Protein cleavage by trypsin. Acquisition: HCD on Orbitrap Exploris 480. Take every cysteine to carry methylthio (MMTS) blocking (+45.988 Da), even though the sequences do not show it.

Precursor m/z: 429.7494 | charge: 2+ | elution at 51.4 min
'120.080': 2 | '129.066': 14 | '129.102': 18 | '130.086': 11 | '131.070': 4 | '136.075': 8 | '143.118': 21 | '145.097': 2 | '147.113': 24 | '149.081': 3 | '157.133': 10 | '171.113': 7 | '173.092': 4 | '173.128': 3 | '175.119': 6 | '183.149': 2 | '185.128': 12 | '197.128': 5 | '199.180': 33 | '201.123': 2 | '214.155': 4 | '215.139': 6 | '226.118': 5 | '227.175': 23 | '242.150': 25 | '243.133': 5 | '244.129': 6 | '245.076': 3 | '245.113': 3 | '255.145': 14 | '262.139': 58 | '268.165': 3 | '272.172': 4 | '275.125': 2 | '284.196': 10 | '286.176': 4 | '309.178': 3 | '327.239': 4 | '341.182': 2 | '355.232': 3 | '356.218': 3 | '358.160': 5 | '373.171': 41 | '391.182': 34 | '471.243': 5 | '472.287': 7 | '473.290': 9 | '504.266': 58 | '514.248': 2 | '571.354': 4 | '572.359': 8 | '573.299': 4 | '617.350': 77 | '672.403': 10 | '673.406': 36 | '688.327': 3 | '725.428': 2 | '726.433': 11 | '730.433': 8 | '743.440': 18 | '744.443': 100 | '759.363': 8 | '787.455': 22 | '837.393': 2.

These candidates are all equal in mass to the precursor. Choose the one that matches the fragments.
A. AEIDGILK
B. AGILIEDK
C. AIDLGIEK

B, namely AGILIEDK. Match counts for b and y ions: 2 for A, 11 for B and 3 for C.

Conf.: near certain, 99%
Annotation: b2+ 129.066, y1-H2O+ 129.102, y1-NH3+ 130.086, int. GI-CO 143.118, y1+ 147.113, int. GI 171.113, int. IL-CO 199.180, a3+ 214.155, int. IE-CO 215.139, int. IL 227.175, b3+ 242.150, int. IE 243.133, y2-H2O+ 244.129, int. ED 245.076, y2-NH3+ 245.113, y2+ 262.139, int. GIL 284.196, y5++ 309.178, a4+ 327.239, b4+ 355.232, int. LIE 356.218, int. IED 358.160, y3-H2O+ 373.171, y3+ 391.182, int. LIED 471.243, y4+ 504.266, y5+ 617.350, y6+ 730.433, y7+ 787.455